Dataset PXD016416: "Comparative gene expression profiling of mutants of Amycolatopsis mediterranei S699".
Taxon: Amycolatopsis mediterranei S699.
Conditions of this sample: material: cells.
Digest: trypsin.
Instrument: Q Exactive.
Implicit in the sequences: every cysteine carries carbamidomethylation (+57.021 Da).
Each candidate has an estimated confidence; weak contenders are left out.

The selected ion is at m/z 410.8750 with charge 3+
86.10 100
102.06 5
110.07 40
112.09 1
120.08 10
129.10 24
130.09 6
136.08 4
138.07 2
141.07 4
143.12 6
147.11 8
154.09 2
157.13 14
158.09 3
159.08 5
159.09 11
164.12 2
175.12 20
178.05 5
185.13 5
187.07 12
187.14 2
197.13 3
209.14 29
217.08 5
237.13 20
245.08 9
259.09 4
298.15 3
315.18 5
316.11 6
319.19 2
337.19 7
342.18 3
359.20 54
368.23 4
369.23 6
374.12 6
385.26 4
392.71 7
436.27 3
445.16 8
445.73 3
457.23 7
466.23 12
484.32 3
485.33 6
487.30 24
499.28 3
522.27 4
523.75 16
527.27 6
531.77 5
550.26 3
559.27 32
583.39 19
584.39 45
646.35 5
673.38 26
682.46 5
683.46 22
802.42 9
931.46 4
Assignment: IADEEWKPSR, probability 99%
Elemental formula: C54H83N15O18
Mass error: -0.7 ppm
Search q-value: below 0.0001
From protein: Tyrosine--tRNA ligase (tyrS, A0A9R0P1S3)
Residues: 392-401
Species: Amycolatopsis mediterranei
Order taken from the database: P8-S9
Labelled peaks: 86.10 L/I immonium | 359.20 y3 | 559.27 y9^2 | 673.38 y5 | 487.30 y4 | 175.12 y1 | 523.75 y8^2 | 157.13 a2 | 466.23 y7^2 | 187.07 int. AD | 159.09 W immonium | 245.08 int. DE | 802.42 y6 | 445.16 int. ADEE | 337.19 y5^2 | 457.23 y7-18^2 | 392.71 y6-18^2 | 374.12 int. DEE | 316.11 int. ADE | 185.13 b2 | 217.08 int. DE-28 | 315.18 int. WK | 159.08 int. AD-28 | 102.06 E immonium | 259.09 int. EE | 931.46 y7 | 342.18 y3-17 | 550.26 y9-18^2 | 158.09 y1-17 | 112.09 R-17 immonium
Likely also present: HVVVPLR (2+), giving 237.13 b2 | 385.26 y3 | 484.32 y4 | 583.39 y5 | 682.46 y6